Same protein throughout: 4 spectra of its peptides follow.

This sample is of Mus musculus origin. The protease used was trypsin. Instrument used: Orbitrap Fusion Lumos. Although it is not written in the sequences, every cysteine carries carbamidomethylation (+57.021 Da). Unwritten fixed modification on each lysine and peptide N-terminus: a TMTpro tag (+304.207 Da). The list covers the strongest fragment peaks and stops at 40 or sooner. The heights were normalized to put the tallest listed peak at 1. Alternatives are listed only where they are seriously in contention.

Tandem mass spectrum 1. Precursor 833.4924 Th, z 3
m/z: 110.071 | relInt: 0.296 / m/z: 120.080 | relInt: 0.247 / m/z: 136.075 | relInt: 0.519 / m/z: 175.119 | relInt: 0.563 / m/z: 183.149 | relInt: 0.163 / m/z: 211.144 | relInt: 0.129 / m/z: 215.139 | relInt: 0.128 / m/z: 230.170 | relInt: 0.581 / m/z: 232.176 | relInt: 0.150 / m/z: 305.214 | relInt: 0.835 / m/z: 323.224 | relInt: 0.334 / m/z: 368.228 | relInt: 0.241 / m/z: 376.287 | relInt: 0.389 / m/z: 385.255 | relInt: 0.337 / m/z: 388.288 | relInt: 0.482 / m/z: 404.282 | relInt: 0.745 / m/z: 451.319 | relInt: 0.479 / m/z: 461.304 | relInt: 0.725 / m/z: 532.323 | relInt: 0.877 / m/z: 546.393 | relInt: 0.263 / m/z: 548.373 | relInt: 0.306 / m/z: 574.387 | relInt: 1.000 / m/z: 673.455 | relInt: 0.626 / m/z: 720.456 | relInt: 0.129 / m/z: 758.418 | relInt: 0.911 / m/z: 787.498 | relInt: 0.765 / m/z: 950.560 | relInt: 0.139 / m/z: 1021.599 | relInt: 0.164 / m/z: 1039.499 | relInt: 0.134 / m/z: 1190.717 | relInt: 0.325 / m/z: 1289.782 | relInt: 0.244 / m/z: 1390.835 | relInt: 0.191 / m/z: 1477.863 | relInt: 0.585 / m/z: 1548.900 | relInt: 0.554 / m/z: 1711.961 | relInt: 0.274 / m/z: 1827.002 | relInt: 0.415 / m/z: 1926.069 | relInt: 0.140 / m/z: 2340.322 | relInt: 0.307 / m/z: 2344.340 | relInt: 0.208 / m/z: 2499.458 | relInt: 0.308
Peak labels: 574.387: b3, 758.418: y6, 532.323: y4, 305.214: cleaved tag, 787.498: b5, 404.282: b1, 461.304: b2, 673.455: b4, 1477.863: y10, 175.119: y1, 1548.900: y11, 136.075: imm. Y, 376.287: a1, 385.255: y3, 1190.717: y7, 1711.961: y12, 546.393: a3, 120.080: imm. F, 1289.782: y8, 368.228: y3-NH3, 1390.835: y9, 1021.599: b7, 183.149: internal-PL-CO, 950.560: b6, 211.144: internal-PL, 720.456: internal-STVK
Best match: VGLVNYASTVKPEFPLR (0.99)

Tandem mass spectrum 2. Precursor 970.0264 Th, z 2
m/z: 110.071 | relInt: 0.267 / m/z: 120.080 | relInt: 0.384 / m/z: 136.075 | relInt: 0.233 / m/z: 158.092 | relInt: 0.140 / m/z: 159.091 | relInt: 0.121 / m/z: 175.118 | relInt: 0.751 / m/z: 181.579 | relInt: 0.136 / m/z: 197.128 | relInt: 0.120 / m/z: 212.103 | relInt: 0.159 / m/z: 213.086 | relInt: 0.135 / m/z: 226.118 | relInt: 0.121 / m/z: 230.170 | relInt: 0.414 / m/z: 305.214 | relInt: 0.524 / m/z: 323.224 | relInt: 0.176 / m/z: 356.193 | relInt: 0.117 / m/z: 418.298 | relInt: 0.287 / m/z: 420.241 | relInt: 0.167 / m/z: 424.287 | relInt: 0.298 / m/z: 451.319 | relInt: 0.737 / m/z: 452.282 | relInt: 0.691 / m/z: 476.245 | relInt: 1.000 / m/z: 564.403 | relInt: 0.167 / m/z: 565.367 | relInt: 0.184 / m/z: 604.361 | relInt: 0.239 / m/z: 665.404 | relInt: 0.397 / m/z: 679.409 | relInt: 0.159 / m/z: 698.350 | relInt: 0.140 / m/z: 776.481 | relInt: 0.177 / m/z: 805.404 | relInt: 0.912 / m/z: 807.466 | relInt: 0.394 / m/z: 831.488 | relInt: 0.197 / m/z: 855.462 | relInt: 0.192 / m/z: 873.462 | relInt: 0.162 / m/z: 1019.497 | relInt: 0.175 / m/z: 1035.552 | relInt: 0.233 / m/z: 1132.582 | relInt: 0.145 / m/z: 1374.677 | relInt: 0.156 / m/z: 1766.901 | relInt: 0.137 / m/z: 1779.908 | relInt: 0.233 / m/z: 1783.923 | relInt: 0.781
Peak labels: 476.245: y4, 805.404: y7, 175.118: y1, 452.282: b1, 305.214: cleaved tag, 807.466: b4, 120.080: imm. F, 424.287: a1, 565.367: b2, 1019.497: y9, 679.409: b3, 1374.677: y12, 1132.582: y10, 158.092: y1-NH3, 356.193: internal-INQ
Best match: FINQIVDTLDVSDR (0.99)

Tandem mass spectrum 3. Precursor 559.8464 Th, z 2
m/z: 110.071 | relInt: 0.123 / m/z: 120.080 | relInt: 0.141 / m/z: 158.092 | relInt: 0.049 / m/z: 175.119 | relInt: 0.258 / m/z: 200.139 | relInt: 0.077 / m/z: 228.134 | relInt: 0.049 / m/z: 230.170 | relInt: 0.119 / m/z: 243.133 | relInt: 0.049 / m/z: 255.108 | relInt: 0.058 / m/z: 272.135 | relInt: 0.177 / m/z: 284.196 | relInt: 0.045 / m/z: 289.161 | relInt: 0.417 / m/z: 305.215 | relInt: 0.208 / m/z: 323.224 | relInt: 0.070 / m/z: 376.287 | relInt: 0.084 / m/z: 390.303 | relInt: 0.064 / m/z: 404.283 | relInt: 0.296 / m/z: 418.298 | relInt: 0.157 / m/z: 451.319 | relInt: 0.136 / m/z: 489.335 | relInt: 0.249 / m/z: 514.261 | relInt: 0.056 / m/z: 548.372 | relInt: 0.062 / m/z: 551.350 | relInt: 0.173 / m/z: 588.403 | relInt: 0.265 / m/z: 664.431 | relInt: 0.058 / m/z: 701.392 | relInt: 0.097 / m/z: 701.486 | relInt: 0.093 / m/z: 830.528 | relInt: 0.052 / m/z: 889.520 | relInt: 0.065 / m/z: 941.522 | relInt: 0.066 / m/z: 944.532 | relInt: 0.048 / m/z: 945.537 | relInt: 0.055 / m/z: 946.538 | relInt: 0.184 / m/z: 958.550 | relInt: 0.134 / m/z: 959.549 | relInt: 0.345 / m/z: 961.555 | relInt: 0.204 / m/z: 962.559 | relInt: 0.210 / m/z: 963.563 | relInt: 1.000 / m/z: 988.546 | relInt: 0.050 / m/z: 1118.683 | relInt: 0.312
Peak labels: 289.161: y2, 1118.683: precursor, 588.403: b3, 175.119: y1, 489.335: b2, 305.215: cleaved tag, 272.135: y2-NH3, 418.298: b1, 701.392: y6, 701.486: b4, 390.303: a1, 514.261: y4-NH3, 830.528: b5, 158.092: y1-NH3, 284.196: internal-AVL
Best match: LAVLENR (0.99)

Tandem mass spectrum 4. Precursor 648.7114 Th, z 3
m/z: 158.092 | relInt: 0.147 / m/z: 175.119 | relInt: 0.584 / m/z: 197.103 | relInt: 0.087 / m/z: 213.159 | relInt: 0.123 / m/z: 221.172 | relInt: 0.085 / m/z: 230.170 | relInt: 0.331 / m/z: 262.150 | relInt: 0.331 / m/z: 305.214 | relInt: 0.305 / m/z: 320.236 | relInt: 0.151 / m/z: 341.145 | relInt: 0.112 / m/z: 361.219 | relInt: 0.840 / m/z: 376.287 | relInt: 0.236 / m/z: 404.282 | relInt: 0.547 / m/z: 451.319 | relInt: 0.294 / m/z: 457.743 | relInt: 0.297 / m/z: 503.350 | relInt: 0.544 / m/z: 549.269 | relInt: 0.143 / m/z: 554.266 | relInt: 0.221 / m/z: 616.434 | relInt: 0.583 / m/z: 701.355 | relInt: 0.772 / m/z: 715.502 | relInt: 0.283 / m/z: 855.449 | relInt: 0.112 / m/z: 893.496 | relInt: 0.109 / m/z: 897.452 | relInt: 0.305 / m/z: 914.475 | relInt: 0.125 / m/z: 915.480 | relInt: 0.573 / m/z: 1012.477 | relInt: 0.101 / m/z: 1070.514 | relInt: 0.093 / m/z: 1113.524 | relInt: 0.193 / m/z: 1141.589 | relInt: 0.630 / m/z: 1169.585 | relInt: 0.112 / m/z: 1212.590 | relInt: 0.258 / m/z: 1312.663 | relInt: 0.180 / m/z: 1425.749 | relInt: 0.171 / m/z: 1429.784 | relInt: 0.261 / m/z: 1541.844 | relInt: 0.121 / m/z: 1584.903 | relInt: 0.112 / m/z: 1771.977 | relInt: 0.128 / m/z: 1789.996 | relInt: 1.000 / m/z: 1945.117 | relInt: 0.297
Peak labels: 361.219: y3, 701.355: y6, 175.119: y1, 616.434: b3, 404.282: b1, 503.350: b2, 305.214: cleaved tag, 897.452: y8-NH3, 457.743: y8++, 715.502: b4, 1212.590: y11-NH3, 376.287: a1, 1113.524: y10-NH3, 158.092: y1-NH3, 914.475: y8, 213.159: internal-VI, 341.145: internal-PQD, 1012.477: y9-NH3
Best match: VVIVVTDGRPQDSVR (0.99)

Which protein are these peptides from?
Matrilin-1 (Matn1, P51942).

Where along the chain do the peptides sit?
VGLVNYASTVKPEFPLR (84-100), VVIVVTDGRPQDSVR (152-166), FINQIVDTLDVSDR (301-314), LAVLENR (492-498).

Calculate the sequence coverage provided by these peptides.
Covered: 53 of 500 residues = 11%.